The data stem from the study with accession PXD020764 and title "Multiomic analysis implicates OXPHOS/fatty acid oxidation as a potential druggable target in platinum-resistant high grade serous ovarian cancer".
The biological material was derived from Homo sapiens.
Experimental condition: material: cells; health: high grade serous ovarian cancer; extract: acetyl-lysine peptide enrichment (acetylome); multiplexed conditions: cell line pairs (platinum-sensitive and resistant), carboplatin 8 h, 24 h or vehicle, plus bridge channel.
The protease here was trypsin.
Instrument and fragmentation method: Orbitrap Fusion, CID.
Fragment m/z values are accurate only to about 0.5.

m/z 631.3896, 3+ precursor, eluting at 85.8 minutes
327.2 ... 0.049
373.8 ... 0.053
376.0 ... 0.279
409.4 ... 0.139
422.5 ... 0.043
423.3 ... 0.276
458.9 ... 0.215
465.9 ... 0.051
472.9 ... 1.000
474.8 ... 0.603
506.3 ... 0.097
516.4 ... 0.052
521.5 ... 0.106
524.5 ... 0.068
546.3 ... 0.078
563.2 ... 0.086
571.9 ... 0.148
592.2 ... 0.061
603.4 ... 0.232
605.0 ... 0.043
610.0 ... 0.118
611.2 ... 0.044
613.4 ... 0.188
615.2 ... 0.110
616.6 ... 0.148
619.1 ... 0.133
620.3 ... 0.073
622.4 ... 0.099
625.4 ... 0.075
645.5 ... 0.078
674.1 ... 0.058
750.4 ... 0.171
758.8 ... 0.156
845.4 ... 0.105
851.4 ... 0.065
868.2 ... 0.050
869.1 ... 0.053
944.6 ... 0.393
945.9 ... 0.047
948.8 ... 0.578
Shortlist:
* [TMT6plex]-RFVNVVPTFGK[Acetyl]K[TMT6plex] (99%)
PTMs: a TMT 6/10/11-plex tag on the N-terminus, acetylation on K11 and a TMT 6/10/11-plex tag on K12 | Calculated monoisotopic mass: 1891.1449 Da | Precursor mass error: +1.1 ppm | Protein match: Ubiquitin-like FUBI-ribosomal protein eS30 fusion protein (FAU, P62861) | Protein positions: 115-126 | Species: Homo sapiens | Precursor neutral mass: 1891.147 Da | Stretches of unproven order: R1-N4
Ions assigned: 546.3 is y2 | 603.4 is y3 | 750.4 is y4 | 851.4 is y5 | 948.8 is y6 | 474.8 is y6 2+ | 524.5 is y7 2+ | 373.8 is b4 2+ | 845.4 is b5 | 423.3 is b5 2+ | 944.6 is b6 | 472.9 is b6 2+ | 521.5 is b7 2+ | 571.9 is b8 2+ | 645.5 is b9 2+ | 674.1 is b10 2+ | 758.8 is b11 2+ | 506.3 is b11 3+ | 465.9 is y6-H2O 2+ | 615.2 is b3-NH3 | 376.0 is y1 or y4 2+ | 625.4 is precursor-H2O 3+